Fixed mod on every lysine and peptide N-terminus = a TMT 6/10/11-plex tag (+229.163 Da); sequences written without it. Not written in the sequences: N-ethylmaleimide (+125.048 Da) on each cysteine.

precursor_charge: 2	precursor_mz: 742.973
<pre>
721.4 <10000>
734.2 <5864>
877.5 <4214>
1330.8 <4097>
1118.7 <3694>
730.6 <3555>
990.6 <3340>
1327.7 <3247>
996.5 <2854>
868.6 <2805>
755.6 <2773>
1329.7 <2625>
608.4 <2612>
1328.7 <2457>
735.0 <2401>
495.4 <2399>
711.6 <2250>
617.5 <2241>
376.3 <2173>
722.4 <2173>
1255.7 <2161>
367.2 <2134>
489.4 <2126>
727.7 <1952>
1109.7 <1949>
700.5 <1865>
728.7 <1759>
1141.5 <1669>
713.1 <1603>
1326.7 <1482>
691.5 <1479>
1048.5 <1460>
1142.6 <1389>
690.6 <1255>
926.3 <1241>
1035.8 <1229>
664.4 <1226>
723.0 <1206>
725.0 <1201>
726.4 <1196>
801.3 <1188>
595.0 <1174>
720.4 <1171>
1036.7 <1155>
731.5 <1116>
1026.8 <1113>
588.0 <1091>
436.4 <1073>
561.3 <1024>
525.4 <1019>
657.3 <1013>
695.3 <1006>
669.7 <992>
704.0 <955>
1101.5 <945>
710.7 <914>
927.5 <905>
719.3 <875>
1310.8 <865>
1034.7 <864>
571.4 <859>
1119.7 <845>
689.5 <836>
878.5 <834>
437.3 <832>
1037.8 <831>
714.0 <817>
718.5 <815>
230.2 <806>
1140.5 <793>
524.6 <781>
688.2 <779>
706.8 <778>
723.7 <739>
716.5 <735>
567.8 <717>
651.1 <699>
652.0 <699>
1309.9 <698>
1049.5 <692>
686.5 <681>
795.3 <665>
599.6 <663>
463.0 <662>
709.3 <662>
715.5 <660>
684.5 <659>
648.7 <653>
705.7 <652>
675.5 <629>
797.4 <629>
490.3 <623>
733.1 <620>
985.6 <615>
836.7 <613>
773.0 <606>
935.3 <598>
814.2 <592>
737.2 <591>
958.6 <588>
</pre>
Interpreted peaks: y1 +K at 376.3; y2 +L at 489.4; y3 +Q at 617.5; y4 +L at 730.6; y5 +F at 877.5; y6 +L at 990.6; y7 +Q at 1118.7; b1 +H at 367.2; b2 +Q at 495.4; b3 +L at 608.4; b4 +F at 755.6; b5 +L at 868.6; b6 +Q at 996.5; b7 +L at 1109.7; precursor-H2O^2+ at 734.2; y2 isotope at 490.3; y4 isotope at 731.5; y5 isotope at 878.5; y7 isotope at 1119.7
Best match: HQLFLQLK (0.99)
Modifications: only the fixed ones; Elemental formula: C65[13C]8H119N15[15N]2O15; Source protein: G protein pathway suppressor 2 (Gps2, Q921N8); Location: 84-91; Protein's organism: Mus musculus; Neutral mass: 1483.931 Da

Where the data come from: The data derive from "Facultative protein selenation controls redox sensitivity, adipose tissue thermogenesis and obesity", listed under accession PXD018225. Material from Mus musculus was analysed. Proteolytic enzyme: trypsin. Instrument = LTQ Orbitrap Velos; fragmentation = CID. The fragment scans are low resolution (about ±0.5 m/z).